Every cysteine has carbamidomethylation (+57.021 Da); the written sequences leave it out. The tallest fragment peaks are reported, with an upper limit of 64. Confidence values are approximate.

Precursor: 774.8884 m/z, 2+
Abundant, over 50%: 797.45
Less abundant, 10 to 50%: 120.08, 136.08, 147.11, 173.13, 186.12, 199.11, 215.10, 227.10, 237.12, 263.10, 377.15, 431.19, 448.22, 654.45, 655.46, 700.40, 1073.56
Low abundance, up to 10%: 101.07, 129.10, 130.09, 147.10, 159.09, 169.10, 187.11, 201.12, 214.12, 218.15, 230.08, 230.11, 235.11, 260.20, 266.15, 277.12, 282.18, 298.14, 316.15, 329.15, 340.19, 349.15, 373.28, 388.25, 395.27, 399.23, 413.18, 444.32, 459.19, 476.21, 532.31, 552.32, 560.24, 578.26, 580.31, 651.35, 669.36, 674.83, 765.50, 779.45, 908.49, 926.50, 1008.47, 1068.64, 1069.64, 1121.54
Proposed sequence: FDNVFEPPAGSGLAK
Reliability: 0.99
Modifications: none; Molecular formula: C71H105N17O22; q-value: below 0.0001; Protein match: Dynein axonemal heavy chain 7 (CHLRE_05g244250v5, A0A2K3DSC5); Species: Chlamydomonas reinhardtii; Measured neutral mass: 1547.762 Da; Residues whose order the peaks leave open: F1-D2, P8-A9, G10-S11, G12-L13
Marked peaks: 120.08 is imm F, 129.10 is y1-H2O, 130.09 is y1-NH3, 147.11 is y1, 169.10 is internal-PA, 186.12 is internal-NV-CO, 199.11 is internal-EP-CO, 201.12 is y2-NH3, 214.12 is internal-NV, 218.15 is y2, 227.10 is internal-EP, 230.08 is internal-DN, 235.11 is a2, 263.10 is b2, 266.15 is internal-PPA, 277.12 is internal-FE, 329.15 is internal-DNV, 349.15 is a3, 377.15 is b3, 388.25 is y4, 399.23 is y9++, 448.22 is a4, 459.19 is b4-NH3, 476.21 is b4, 532.31 is y6, 700.40 is y8, 779.45 is y9-H2O, 797.45 is y9, 908.49 is y10-H2O, 926.50 is y10, 1073.56 is y11
Probably co-isolated: VDTYGTQQPIALLK [z=2] - 215.10 is b2, 260.20 is y2, 316.15 is b3, 373.28 is y3, 444.32 is y4, 654.45 is y6, 1068.64 is y10

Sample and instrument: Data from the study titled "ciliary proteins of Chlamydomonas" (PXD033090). Source organism: Chlamydomonas reinhardtii. Experimental condition: strain: 21gr (CC-1690, mt+); genotype: wild type; material: cilia. The digesting enzyme was trypsin. Fragmentation: HCD; instrument: Q Exactive HF.